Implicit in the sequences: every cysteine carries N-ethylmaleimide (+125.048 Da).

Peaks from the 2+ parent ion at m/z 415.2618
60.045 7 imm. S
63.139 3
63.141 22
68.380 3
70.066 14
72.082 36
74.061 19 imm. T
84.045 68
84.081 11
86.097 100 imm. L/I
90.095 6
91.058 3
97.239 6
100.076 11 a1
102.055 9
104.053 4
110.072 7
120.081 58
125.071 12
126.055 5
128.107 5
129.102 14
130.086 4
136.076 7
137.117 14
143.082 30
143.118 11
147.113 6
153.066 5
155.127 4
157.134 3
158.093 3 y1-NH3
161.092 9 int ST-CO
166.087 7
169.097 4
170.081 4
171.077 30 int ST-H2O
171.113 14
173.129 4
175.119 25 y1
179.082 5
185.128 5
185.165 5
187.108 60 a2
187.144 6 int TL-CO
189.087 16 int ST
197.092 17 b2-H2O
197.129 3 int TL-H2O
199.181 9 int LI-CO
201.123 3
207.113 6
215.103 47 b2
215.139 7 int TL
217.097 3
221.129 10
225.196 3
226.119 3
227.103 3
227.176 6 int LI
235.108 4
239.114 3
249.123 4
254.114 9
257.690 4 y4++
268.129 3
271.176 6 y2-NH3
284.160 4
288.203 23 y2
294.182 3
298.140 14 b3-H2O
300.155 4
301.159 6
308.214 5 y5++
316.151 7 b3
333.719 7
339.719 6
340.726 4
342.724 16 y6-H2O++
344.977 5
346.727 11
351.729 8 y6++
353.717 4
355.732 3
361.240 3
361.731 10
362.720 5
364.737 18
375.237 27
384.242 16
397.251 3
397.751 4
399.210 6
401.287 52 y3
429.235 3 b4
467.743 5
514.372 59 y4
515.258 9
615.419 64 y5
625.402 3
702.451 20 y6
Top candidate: [Delta:H(2)C(2)]-TSTLILR - 0.85
PTMs: an acetaldehyde adduct on the N-terminus | Calculated mass: 828.5069 Da | Cleavages seen: 6 of 6 | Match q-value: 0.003 | Precursor neutral mass: 828.509 Da | Residues whose order the peaks leave open: none

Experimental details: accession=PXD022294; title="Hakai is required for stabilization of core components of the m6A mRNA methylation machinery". The biological source of the sample is Drosophila melanogaster. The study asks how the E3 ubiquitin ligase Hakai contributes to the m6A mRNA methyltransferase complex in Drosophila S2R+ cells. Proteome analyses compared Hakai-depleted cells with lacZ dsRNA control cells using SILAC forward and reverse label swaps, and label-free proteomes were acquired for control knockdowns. Conditions of this sample: strain: S2R+; material: cells; silac mix: Hakai knockdown (heavy) vs lacZ control knockdown (light), forward. The sample was digested using trypsin. For these measurements the instrument was Q Exactive Plus and fragmentation was done by HCD.